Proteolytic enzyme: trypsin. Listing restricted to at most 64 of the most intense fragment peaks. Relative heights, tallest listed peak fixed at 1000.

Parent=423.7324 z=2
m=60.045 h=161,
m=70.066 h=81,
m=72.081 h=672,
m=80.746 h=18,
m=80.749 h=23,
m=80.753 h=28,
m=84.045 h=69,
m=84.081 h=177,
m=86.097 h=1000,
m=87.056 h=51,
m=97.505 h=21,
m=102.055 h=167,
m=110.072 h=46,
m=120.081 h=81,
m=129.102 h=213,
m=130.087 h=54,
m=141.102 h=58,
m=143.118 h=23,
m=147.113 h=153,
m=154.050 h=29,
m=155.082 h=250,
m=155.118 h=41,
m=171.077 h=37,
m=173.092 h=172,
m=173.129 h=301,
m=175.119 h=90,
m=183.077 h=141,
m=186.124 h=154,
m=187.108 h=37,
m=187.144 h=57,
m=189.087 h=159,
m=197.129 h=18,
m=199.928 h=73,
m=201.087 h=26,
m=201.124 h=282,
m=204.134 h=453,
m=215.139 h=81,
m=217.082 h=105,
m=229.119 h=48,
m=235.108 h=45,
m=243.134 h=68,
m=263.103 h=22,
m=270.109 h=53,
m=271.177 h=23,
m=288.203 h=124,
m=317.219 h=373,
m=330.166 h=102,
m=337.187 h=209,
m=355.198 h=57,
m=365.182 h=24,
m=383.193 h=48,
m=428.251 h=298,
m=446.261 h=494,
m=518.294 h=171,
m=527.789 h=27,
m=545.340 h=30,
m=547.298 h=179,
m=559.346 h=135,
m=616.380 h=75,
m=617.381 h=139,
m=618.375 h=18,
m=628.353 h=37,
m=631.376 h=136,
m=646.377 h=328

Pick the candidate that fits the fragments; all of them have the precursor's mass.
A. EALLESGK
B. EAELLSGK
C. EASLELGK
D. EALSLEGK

Answer: C (EASLELGK). In terms of matched b and y ions, the counts are 4 for A, 4 for B, 7 for C and 5 for D.

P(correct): 99%
Assignments: S immonium (60.045), E-H2O immonium (84.045), K-NH3 immonium (84.081), L/I immonium (86.097), a_1 (102.055), y_1-H2O (129.102), y_1-NH3 (130.087), y_1 (147.113), a_2 (173.092), int SL-CO (173.129), b_2-H2O (183.077), y_2-H2O (186.124), y_2-NH3 (187.108), b_2 (201.087), int SL (201.124), y_2 (204.134), int LE-CO (215.139), int LE (243.134), b_3-H2O (270.109), y_3 (317.219), int SLE (330.166), b_4-H2O (383.193), y_4-H2O (428.251), y_4 (446.261), y_5 (559.346), y_6 (646.377)